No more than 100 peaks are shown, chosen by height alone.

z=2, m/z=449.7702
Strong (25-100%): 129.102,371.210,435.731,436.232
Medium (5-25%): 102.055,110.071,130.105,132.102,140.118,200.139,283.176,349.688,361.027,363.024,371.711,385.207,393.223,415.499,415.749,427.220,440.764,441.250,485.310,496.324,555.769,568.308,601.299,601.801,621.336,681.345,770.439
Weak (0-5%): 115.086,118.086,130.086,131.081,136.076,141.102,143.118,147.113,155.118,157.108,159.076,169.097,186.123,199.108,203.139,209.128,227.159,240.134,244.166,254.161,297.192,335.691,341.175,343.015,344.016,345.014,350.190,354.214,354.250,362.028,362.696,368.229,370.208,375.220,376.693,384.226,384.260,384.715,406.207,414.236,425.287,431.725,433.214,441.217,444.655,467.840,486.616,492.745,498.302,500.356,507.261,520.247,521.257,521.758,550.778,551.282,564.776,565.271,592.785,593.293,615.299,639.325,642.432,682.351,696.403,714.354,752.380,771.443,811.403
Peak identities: y1 132.102, b4-NH3++ 199.108, y2 203.139, b2-NH3 209.128, b8-H2O++ 375.220, b8++ 384.226, b4 414.236, precursor-H2O++ 440.764, y5 485.310, b6 568.308, b7 696.403, y8 770.439, y8 M+1 771.443
Suggested sequence: KPTSPGKAI (0.90)
Molecular formula: C40H71N11O12; Mass error: -2.8 ppm; Explained intensity: 9%; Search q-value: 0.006; Source protein: Sorbin and SH3 domain-containing protein 1 (SORBS1, Q9BX66); Location: 347-355; Measured neutral mass: 897.526 Da; Order taken from the database: P2-S4, P5-G6

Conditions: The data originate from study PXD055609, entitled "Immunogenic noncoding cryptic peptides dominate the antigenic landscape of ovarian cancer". organism=Homo sapiens. Conditions of this sample: clinical group: metastatic ovarian cancer; extract: HLA class I immunopeptidome. Peptides analyzed as is, no protease digest. Instrument: Orbitrap Eclipse; fragmentation: HCD.